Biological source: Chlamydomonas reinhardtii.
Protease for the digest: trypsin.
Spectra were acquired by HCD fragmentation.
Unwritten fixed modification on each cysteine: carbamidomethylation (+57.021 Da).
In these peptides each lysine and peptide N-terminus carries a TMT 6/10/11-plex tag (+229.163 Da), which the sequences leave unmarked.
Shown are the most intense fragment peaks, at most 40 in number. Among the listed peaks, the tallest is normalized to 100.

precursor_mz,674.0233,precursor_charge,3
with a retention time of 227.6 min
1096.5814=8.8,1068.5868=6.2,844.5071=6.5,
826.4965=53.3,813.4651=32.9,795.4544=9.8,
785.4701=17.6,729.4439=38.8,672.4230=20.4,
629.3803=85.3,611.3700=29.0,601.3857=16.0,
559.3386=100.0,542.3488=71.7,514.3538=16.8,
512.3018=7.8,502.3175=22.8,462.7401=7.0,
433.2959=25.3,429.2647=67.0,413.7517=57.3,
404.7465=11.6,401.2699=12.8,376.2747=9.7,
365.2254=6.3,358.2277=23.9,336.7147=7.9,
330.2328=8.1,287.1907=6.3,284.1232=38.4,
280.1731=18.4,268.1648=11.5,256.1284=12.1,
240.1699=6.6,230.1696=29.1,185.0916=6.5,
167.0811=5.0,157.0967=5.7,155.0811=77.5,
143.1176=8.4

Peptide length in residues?
17 residues.

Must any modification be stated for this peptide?
Yes. To report: phosphorylation on S15.

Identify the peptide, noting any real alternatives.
{"GAALSPSPGEPGLGS(ph)GK": "99%"}

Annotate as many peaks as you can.
mz,ion
376.27,y1
433.30,y2
462.74,y7^2+
287.19,b1
358.23,b2
429.26,b3
542.35,b4
629.38,b5
813.47,b7
1096.58,b10
502.32,y3-H3PO4
559.34,y4-H3PO4
280.17,y4-H3PO4^2+
672.42,y5-H3PO4
336.71,y5-H3PO4^2+
729.44,y6-H3PO4
365.23,y6-H3PO4^2+
826.50,y7-H3PO4
413.75,y7-H3PO4^2+
611.37,b5-H2O
795.45,b7-H2O
330.23,a2
401.27,a3
514.35,a4
601.39,a5
785.47,a7
1068.59,a10
155.08,int. PG
157.10,int. SP-CO
167.08,int. SP-H2O
185.09,int. SP
268.16,int. PGL
284.12,int. PGE
230.17,cleaved tag